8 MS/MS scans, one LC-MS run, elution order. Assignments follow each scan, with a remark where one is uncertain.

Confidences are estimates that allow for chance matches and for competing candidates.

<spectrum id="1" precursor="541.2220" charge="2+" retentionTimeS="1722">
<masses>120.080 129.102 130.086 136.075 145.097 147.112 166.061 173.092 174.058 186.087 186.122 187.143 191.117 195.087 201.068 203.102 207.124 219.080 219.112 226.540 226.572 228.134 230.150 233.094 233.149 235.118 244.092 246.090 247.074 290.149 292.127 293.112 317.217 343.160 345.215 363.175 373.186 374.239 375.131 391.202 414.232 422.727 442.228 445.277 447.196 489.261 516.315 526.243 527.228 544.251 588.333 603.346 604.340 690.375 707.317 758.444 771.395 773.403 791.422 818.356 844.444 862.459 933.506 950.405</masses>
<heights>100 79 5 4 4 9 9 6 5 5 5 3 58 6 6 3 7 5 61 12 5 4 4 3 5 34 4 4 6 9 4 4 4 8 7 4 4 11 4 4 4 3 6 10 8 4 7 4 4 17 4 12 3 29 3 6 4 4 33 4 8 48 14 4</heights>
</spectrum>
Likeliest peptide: MDQYPHQY
Confidence: probable
Competing matches: n/a
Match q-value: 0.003
Peaks accounted for:
447.196: y3
544.251: y4
707.317: y5
950.405: y7
247.074: b2
375.131: b3
292.127: y2-H2O
293.112: y2-NH3
526.243: y4-H2O
527.228: y4-NH3
818.356: y6-NH3
219.080: a2
136.075: Imm-Y

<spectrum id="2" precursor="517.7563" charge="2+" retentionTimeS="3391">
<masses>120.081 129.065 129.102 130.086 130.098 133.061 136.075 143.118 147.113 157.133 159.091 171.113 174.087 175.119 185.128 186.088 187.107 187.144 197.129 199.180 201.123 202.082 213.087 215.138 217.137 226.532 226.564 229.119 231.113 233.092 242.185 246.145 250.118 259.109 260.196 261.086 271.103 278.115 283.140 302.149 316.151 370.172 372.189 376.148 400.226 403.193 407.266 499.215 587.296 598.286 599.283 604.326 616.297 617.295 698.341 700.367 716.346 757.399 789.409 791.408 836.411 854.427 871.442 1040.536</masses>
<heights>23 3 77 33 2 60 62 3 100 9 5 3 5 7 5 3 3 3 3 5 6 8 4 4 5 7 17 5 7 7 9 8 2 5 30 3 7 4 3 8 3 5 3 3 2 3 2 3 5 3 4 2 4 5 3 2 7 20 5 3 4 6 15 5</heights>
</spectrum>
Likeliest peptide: YNGLREPW
Confidence: probable
Competing matches: n/a
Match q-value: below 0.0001
Peaks accounted for:
302.149: y2
587.296: y4
700.367: y5
757.399: y6
871.442: y7
278.115: b2
604.326: b5
854.427: y7-NH3
261.086: b2-NH3
716.346: b6-NH3
250.118: a2
136.075: Imm-Y
159.091: Imm-W

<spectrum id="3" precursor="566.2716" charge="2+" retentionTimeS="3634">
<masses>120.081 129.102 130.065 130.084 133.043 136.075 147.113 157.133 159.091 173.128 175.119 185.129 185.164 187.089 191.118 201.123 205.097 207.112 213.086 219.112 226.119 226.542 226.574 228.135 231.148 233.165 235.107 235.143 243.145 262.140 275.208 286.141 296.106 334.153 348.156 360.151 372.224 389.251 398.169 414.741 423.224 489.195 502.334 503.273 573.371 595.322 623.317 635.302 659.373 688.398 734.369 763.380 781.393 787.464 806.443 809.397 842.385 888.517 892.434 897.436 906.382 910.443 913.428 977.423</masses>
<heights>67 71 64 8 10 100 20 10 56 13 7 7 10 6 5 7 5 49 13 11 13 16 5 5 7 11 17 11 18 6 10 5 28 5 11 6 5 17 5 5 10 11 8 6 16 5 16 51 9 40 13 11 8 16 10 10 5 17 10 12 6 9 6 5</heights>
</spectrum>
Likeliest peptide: AYYVPDFEK
Confidence: confident
Competing matches: n/a
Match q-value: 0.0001
Peaks accounted for:
147.113: y1
423.224: y3
635.302: y5
734.369: y6
897.436: y7
235.107: b2
398.169: b3
129.102: y1-H2O
130.084: y1-NH3
207.112: a2
489.195: int PDFE
120.081: Imm-F
136.075: Imm-Y

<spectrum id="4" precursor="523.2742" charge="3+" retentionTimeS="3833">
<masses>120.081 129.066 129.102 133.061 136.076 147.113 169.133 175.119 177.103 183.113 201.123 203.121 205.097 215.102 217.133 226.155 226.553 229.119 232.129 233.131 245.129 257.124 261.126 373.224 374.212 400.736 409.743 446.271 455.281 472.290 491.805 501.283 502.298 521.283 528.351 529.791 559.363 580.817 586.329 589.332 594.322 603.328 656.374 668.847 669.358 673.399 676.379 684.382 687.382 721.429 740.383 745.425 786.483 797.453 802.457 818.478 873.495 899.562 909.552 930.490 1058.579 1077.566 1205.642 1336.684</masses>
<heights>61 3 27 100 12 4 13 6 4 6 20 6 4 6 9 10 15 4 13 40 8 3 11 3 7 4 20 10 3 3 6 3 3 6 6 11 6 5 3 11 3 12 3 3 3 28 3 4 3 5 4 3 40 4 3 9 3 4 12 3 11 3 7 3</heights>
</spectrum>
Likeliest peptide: KPKPFFGAQGFMVN
Confidence: confident
Competing matches: n/a
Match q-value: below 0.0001
Peaks accounted for:
133.061: y1
232.129: y2
226.155: b2
373.224: b6++
802.457: b7
873.495: b8
501.283: b9++
1058.579: b10
529.791: b10++
1205.642: b11
603.328: b11++
1336.684: b12
668.847: b12++
215.102: y2-NH3
521.283: b10-NH3++
594.322: b11-H2O++
257.124: int GAQ
120.081: Imm-F

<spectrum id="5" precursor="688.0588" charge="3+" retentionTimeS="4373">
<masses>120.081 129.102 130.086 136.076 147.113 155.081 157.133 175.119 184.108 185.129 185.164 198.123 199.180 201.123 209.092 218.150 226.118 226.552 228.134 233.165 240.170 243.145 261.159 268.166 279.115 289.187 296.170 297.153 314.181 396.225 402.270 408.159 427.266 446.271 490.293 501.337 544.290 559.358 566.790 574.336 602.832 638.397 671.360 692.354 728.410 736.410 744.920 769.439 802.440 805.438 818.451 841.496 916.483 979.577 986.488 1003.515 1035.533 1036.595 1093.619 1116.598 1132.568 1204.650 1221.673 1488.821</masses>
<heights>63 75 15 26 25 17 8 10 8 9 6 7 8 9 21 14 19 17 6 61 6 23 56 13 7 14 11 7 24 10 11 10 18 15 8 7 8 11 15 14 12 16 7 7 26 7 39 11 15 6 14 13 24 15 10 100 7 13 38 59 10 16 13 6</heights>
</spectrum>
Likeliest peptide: NKAIFPGIQGGPLMHVIAAK
Confidence: confident
Competing matches: n/a
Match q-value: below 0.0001
Peaks accounted for:
147.113: y1
218.150: y2
289.187: y3
402.270: y4
501.337: y5
638.397: y6
769.439: y7
979.577: y9
490.293: y9++
1036.595: y10
1093.619: y11
1221.673: y12
1488.821: y15
744.920: y15++
818.451: y16++
243.145: b2
314.181: b3
427.266: b4
574.336: b5
728.410: b7
841.496: b8
129.102: y1-H2O
130.086: y1-NH3
201.123: y2-NH3
1204.650: y12-NH3
602.832: y12-NH3++
736.410: y15-NH3++
226.118: b2-NH3
296.170: b3-H2O
297.153: b3-NH3
155.081: int PG
157.133: int AI-CO
185.129: int AI
233.165: int IF-CO
261.159: int IF
268.166: int PGI
396.225: int PGIQ
120.081: Imm-F

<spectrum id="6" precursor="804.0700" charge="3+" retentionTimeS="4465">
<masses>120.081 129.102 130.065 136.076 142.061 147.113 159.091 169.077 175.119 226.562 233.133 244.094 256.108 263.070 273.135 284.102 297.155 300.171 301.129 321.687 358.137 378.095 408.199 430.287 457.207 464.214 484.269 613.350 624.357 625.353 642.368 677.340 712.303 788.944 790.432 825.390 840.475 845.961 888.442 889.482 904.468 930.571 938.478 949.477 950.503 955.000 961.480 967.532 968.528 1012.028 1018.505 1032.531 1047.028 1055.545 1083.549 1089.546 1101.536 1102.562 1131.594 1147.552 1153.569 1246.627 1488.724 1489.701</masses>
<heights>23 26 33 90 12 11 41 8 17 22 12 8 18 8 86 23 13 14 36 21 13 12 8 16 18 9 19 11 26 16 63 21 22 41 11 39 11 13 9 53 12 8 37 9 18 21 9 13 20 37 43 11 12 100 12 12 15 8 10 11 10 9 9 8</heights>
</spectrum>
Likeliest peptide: NWSNMSNPAQVTIPIDPDRVR
Confidence: confident
Competing matches: n/a
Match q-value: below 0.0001
Peaks accounted for:
175.119: y1
430.287: y3
642.368: y5
321.687: y5++
967.532: y8
484.269: y8++
788.944: y14++
845.961: y15++
889.482: y16++
955.000: y17++
1012.028: y18++
1055.545: y19++
301.129: b2
624.357: y5-H2O
950.503: y8-NH3
1047.028: y19-NH3++
284.102: b2-NH3
273.135: a2
297.155: int PAQ
159.091: Imm-W

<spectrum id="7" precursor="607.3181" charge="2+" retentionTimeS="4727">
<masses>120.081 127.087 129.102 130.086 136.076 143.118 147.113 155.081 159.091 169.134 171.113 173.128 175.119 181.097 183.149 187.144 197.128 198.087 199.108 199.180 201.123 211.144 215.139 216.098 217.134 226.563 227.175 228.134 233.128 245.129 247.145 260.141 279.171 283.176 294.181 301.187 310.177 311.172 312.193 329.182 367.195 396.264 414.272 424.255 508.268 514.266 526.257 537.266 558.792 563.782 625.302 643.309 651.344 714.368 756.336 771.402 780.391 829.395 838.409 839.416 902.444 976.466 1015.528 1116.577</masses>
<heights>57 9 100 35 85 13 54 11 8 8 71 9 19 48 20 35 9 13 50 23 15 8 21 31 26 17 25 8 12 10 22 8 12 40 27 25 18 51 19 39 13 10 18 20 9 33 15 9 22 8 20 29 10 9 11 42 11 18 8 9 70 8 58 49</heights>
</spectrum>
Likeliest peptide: PTLMKEFGYK
Confidence: confident
Competing matches: n/a
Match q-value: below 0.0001
Peaks accounted for:
147.113: y1
310.177: y2
367.195: y3
514.266: y4
643.309: y5
771.402: y6
902.444: y7
1015.528: y8
508.268: y8++
1116.577: y9
558.792: y9++
199.108: b2
312.193: b3
129.102: y1-H2O
130.086: y1-NH3
625.302: y5-H2O
181.097: b2-H2O
294.181: b3-H2O
171.113: a2
187.144: int TL-CO
197.128: int TL-H2O
215.139: int TL
260.141: int MK
120.081: Imm-F
136.076: Imm-Y

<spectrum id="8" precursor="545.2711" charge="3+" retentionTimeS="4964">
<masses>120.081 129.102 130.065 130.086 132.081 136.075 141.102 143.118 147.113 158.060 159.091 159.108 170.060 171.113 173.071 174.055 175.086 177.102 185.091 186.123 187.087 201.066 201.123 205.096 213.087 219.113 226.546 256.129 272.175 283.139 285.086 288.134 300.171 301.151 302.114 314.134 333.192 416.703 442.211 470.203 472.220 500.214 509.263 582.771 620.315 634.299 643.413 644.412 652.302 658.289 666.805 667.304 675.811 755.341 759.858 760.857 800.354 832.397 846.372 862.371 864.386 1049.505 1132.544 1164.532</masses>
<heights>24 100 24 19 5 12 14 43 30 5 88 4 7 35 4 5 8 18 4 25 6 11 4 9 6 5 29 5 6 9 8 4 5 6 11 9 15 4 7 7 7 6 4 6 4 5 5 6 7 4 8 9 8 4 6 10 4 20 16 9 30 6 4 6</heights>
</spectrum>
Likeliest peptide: IGLWDGKPDTW(diox)WK
Confidence: possible
Competing matches: LGLWDGKPDTW(diox)WK - possible
Mass alone cannot separate the I and L versions.
Peaks accounted for for the leading candidate:
147.113: y1
333.192: y2
652.302: y4
864.386: y6
1049.505: y8
1164.532: y9
582.771: y9++
675.811: y10++
760.857: y12++
171.113: b2
129.102: y1-H2O
130.086: y1-NH3
634.299: y4-H2O
846.372: y6-H2O
666.805: y10-H2O++
143.118: a2
185.091: int PD-CO
186.123: int GK
213.087: int PD
272.175: int LW-CO
300.171: int LW
301.151: int DGK
302.114: int WD
314.134: int PDT
472.220: int GLWD
159.091: Imm-W
667.304: y10-H2O++ 13C

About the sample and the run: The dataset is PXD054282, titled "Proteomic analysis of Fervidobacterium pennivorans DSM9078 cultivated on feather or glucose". The specimen is from Fervidobacterium pennivorans DSM 9078. Recorded for this sample: strain: DSM 9078; genome: CP003260. Enzyme: trypsin. MS used: Orbitrap Exploris 480.